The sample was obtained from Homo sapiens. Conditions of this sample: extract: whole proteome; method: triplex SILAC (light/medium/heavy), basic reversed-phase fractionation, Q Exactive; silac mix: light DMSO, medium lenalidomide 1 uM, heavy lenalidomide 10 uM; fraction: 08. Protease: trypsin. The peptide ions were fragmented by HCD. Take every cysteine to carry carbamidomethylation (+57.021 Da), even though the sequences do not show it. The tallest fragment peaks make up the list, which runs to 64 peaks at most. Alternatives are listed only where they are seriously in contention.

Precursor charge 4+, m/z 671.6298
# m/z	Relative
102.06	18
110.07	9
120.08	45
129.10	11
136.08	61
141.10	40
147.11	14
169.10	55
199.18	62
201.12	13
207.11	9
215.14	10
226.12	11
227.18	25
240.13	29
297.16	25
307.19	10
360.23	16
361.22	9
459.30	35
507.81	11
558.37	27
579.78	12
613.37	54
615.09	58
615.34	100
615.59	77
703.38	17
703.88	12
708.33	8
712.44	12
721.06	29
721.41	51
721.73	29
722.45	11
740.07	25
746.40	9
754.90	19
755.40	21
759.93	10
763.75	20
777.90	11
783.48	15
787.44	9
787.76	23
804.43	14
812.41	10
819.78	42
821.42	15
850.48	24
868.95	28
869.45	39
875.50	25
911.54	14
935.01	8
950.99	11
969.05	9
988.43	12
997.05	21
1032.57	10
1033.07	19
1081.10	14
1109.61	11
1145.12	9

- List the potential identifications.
  LLPAAGPAGGEPYRLLTGVEYVVGRK, confident

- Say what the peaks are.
  y1: 147.11
y3: 360.23
y4: 459.30
y5: 558.37
y6++: 361.22
y7: 850.48
y15++: 875.50
y18++: 997.05
y19++: 1032.57
y20++: 1081.10
y20+++: 721.06
y21++: 1109.61
y21+++: 740.07
y22++: 1145.12
y22+++: 763.75
y23+++: 787.44
y24+++: 819.78
y24++++: 615.09
b2: 227.18
y1-H2O: 129.10
a2: 199.18
AGP internal: 226.12
PAA internal: 240.13
PAAG internal: 297.16
immonium E: 102.06
immonium Y: 136.08
y24++++ M+1: 615.34
y24++++ M+2: 615.59
y19++ M+1: 1033.07